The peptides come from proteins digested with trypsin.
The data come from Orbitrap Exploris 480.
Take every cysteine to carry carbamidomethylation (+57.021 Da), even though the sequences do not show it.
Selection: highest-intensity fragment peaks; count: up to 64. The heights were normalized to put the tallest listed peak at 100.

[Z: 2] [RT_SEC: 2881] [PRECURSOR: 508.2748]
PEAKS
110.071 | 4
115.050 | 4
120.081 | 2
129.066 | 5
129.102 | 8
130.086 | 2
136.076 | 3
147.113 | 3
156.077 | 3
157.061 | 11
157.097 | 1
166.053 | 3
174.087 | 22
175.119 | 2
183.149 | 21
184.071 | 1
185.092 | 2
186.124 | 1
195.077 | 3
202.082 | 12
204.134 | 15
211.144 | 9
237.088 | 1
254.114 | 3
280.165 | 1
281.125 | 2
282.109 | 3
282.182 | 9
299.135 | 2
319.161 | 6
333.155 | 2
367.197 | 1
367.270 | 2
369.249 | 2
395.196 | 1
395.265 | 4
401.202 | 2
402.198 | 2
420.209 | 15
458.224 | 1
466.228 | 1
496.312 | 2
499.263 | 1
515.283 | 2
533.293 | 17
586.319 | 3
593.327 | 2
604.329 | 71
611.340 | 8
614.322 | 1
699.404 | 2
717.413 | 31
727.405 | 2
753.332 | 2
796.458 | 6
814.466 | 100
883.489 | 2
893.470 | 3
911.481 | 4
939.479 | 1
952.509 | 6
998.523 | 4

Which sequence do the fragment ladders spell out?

Given a precursor m/z of 508.2748 and a charge of 2+, the neutral mass equals 1014.535 Da.

Reading the y ions from the C-terminus, with water plus a proton (19.018) as the start:
y1 147.113: +128.095 = K
y2 204.134: +57.021 = G
y3 319.161: +115.027 = D
y4 420.209: +101.048 = T
y5 533.293: +113.084 = L/I
y6 604.329: +71.036 = A
y7 717.413: +113.084 = L/I
y8 814.466: +97.053 = P
Beyond the last y ion, up to the whole peptide (MH+): 201.08 = possibly N + S (order not shown)

b ladder as read from the N-terminus, with a proton (1.007) as the base:
b2 202.082: +201.075 = possibly N + S (order not shown)
b3 299.135: +97.053 = P

Together the steps give <201.075>PLALTDGK, with each open stretch written as its mass. Mass does not tell L from I, so L stands for either.

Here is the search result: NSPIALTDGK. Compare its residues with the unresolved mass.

NS weighs 201.075, for the gap of 201.075.
Its calculated mass is 1014.535 Da, and the precursor gives 1014.535.

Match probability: 0.99
Peak assignments:
814.47,y8
604.33,y6
717.41,y7
174.09,a2
183.15,PI-28 internal
533.29,y5
420.21,y4
204.13,y2
202.08,b2
211.14,PI internal
282.18,PIA internal
611.34,PIALTD internal
129.10,y1-18
319.16,y3
796.46,y8-18
395.27,PIAL internal
586.32,y6-18
147.11,y1
282.11,b3-17
402.20,y4-18
281.13,b3-18
299.14,b3
515.28,y5-18
883.49,y9-18
496.31,PIALT internal
699.40,y7-18
130.09,y1-17
185.09,SP internal
401.20,ALTD internal
395.20,b4-17
186.12,y2-18
466.23,b5-17
157.10,SP-28 internal
184.07,b2-18